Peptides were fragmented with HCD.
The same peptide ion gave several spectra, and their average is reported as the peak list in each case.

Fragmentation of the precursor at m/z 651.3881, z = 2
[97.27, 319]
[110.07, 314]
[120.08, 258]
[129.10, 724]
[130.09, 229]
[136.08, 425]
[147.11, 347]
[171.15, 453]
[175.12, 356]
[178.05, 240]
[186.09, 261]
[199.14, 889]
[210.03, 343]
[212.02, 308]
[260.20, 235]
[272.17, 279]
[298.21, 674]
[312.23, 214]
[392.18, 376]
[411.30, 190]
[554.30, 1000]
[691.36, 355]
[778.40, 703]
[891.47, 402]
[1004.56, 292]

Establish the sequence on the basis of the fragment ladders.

Precursor m/z 651.3881 at 2+ works out to 1300.762 Da neutral mass.

y ladder from the C-terminus, baseline water + proton = 19.018:
y1 175.12: +156.10 = R
y2 272.17: +97.05 = P
y? 554.30: +282.13 = an open gap
y? 691.36: +137.06 = H
y? 778.40: +87.04 = S
y? 891.47: +113.07 = L/I
y? 1004.56: +113.09 = L/I
Whole peptide (MH+) minus the last y ion: 297.21 = an open gap

b ions, from the N-terminus, starting at a proton (1.007):
b2 199.14: +198.13 = a mass that would fit V + V
b3 298.21: +99.07 = V
b4 411.30: +113.09 = L/I

From these steps alone: <198.13>VLLSH<282.13>PR. Mass does not tell L from I, so L stands for either.

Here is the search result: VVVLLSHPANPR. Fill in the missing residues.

198.13 Da is VV, whose residues add up to 198.137.
282.13 Da is PAN, whose residues add up to 282.133.
Its calculated mass is 1300.762 Da, and the precursor gives 1300.762.

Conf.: almost certain, 99%
Peak labels:
  110.07 imm H
  171.15 a2+
  175.12 y1+
  186.09 int. AN
  199.14 b2+
  272.17 y2+
  298.21 b3+
  312.23 int. VVL
  411.30 b4+
  554.30 y5+
  691.36 y6+
  778.40 y7+
  891.47 y8+
  1004.56 y9+